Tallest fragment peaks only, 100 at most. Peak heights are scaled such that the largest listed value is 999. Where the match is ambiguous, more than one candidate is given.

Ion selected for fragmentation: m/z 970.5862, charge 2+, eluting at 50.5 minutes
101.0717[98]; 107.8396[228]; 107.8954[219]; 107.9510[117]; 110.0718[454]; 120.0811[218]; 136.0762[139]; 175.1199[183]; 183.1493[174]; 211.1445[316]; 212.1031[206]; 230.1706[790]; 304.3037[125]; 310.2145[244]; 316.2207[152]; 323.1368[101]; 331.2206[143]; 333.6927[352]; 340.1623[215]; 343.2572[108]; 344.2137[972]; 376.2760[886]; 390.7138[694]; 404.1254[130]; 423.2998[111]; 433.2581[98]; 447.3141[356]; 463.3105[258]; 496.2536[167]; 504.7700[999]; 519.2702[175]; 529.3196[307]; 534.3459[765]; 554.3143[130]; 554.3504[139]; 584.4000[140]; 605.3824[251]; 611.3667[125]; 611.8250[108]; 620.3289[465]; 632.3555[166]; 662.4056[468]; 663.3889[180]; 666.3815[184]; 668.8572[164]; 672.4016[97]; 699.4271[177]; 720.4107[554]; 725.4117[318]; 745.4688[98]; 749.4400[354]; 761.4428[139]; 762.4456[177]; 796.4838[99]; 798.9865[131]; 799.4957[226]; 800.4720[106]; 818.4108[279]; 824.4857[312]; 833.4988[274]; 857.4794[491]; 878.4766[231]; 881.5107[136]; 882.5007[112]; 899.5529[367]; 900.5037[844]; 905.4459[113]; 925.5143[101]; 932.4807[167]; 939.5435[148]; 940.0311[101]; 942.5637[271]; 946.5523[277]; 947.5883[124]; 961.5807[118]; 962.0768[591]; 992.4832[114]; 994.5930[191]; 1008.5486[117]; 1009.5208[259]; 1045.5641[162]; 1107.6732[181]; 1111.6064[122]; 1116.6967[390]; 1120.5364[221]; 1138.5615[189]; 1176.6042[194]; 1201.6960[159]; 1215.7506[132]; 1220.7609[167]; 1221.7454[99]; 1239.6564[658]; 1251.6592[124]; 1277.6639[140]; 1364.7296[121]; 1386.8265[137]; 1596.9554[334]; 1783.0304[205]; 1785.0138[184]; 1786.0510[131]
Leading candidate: [TMT6plex]-NPLGNVGLLIGEASK[TMT6plex], probability 99%
Error: +3.6 ppm | Explained intensity: 33% | Bond coverage: 13 of 14 | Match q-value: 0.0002 | Protein match: Very long-chain specific acyl-CoA dehydrogenase, mitochondrial (Acadvl, P45953) | Protein positions: 493-507 | Precursor neutral mass: 1939.158 Da | Order not fixed by the main ion series: P2-L3
Assigned peaks: tag ion at 230.1706 | a(1) at 316.2207 | b(1) at 344.2137 | y(1) at 376.2760 | y(2) at 463.3105 | y(3) at 534.3459 | b(3) at 554.3504 | b(4) at 611.3667 | y(4) at 663.3889 | y(5) at 720.4107 | b(5) at 725.4117 | y(14)²⁺ at 798.9865 | b(6) at 824.4857 | y(6) at 833.4988 | b(7) at 881.5107 | parent-H2O²⁺ at 961.5807 | parent-NH3²⁺ at 962.0768 | b(8) at 994.5930 | b(9) at 1107.6732 | y(9) at 1116.6967 | y(10) at 1215.7506 | b(10) at 1220.7609 | y(12) at 1386.8265 | y(14) at 1596.9554

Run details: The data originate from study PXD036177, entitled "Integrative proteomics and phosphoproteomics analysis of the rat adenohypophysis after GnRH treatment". Sample from Rattus norvegicus. The sample: material: adenohypophysis; multiplexed conditions: negative control and GnRH (gonadorelin) treated. The digestion used trypsin. Acquisition: HCD on Q Exactive HF.